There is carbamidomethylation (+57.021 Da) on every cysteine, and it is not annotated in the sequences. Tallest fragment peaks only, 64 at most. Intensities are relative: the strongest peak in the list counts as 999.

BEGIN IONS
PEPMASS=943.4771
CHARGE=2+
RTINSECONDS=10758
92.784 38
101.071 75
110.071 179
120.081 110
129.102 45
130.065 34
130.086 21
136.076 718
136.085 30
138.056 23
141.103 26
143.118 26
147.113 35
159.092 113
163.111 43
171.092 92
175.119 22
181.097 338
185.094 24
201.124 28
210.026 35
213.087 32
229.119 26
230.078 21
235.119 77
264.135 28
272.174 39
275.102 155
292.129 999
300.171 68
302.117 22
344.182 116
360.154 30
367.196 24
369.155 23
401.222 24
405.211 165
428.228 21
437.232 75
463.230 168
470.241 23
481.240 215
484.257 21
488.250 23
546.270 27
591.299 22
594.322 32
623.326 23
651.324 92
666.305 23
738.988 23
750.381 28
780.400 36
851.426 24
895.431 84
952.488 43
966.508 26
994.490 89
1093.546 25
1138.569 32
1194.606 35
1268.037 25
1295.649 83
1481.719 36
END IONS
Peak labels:
344.182 → y3 +PDL
481.240 → y4 +H
594.322 → y5 +I
780.400 → y6 +W
895.431 → y7 +D
994.490 → y8 +V
1093.546 → y9 +V
1194.606 → y10 +T
1295.649 → y11 +T
1481.719 → y12 +W
292.129 → b2 +YQ
405.211 → b3 +I
591.299 → b4 +W
229.119 → y2-H2O
463.230 → y4-H2O
275.102 → b2-NH3
264.135 → a2
201.124 → int(TV)
213.087 → int(PD)
235.119 → int(HP)
272.174 → int(IW-CO)
300.171 → int(IW)
428.228 → int(QIW)
488.250 → int(WTTV)
101.071 → immonium Q
110.071 → immonium H
136.076 → immonium Y
159.092 → immonium W
Top hit: YQIWTTVVDWIHPDL (99%)
Chemical formula: C91H128N20O24 | Calculated mass: 1884.9410 Da | Mass error: -0.7 ppm | Bonds covered: 11 of 14 | Source protein: Complement factor I (CFI, P05156) | Protein's organism: Homo sapiens | Neutral mass: 1884.940 Da

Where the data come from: The analysed material came from Homo sapiens. Fragmentation used: HCD.